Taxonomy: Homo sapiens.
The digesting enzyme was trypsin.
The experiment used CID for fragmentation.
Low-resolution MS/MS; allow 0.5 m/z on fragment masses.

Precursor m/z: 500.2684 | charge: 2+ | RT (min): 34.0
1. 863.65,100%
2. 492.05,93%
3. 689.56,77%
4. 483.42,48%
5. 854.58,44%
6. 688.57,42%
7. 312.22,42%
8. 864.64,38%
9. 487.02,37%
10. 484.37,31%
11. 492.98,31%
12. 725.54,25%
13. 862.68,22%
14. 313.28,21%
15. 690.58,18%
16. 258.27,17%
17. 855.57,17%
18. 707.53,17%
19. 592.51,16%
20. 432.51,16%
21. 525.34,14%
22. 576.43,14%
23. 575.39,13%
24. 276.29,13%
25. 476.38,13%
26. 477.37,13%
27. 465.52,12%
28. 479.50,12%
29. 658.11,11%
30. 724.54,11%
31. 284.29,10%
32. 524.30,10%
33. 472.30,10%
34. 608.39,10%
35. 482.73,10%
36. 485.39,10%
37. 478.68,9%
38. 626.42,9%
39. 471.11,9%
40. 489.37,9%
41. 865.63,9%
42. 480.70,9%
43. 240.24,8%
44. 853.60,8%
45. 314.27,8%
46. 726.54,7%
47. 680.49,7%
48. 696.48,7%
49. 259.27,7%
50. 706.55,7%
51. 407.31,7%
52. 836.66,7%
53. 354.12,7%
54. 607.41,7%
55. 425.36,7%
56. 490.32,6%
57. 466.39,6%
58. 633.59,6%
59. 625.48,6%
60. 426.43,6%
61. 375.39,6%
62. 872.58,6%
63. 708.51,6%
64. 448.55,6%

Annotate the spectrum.
y2-18 258.27
y2 276.29
a2 284.29
b2 312.22
y3 375.39
b3-18 407.31
b3 425.36
y4 476.38
b4 524.30
y5 575.39
b5-18 607.41
b5 625.48
y6 688.57
a6 696.48
b6-18 706.55
b6 724.54
b7 853.60
y7 862.68

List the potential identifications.
HC(pam)LVTVEK [very likely]

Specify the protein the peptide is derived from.
Vitamin K-dependent protein S (PROS1, P07225), residues 474 to 481.

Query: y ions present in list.
y2, y3, y4, y5, y6 and y7.